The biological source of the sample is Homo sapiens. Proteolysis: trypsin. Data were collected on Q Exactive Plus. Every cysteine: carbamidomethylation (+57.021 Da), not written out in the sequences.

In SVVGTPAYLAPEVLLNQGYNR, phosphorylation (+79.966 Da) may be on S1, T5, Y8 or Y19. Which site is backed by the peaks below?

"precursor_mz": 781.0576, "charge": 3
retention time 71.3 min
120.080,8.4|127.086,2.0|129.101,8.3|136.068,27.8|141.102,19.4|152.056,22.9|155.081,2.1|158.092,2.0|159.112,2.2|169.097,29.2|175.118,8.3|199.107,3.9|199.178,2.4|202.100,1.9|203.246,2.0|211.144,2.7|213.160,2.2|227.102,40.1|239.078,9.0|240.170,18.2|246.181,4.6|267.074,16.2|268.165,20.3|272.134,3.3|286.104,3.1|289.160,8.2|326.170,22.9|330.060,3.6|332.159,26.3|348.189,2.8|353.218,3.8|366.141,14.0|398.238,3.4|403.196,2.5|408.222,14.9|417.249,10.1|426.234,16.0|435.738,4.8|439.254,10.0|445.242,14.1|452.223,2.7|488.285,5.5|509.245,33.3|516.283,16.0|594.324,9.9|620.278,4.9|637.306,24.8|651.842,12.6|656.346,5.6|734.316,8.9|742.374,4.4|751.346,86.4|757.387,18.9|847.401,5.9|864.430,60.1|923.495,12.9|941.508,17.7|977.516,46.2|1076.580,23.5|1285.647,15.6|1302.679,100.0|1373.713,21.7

The site is S1: S[Phospho]VVGTPAYLAPEVLLNQGYNR. S1 accounts for b2 at 267.074 and b3 at 366.141, which T5 cannot do. The modification must be on S1, not on Y8, to fit b2 at 267.074 and b3 at 366.141. S1 fits y6 at 751.346, y7 at 864.430 and y11 at 1302.679; the alternative, Y19, fails to.

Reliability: 98%
Peak annotations: y1 (175.118), y2 (289.160), y3 (452.223), y4 (509.245), y5 (637.306), y6 (751.346), y7 (864.430), y8 (977.516), y9 (1076.580), y11 (1302.679), y11^2 (651.842), y12 (1373.713), b2 (267.074), b3 (366.141), y1-NH3 (158.092), y2-NH3 (272.134), y5-NH3 (620.278), y6-NH3 (734.316), y7-NH3 (847.401), y11-NH3 (1285.647), b2-H3PO4 (169.097), b3-H3PO4 (268.165), b5-H3PO4 (426.234), b7-H3PO4 (594.324), b8-H3PO4 (757.387), b10-H3PO4 (941.508), a2 (239.078), internal TP (199.107), internal VL (213.160), internal PE (227.102), internal PEV (326.170), internal PAY (332.159), internal AYL (348.189), internal PEVL (439.254), internal PAYL (445.242), internal PAYLA (516.283)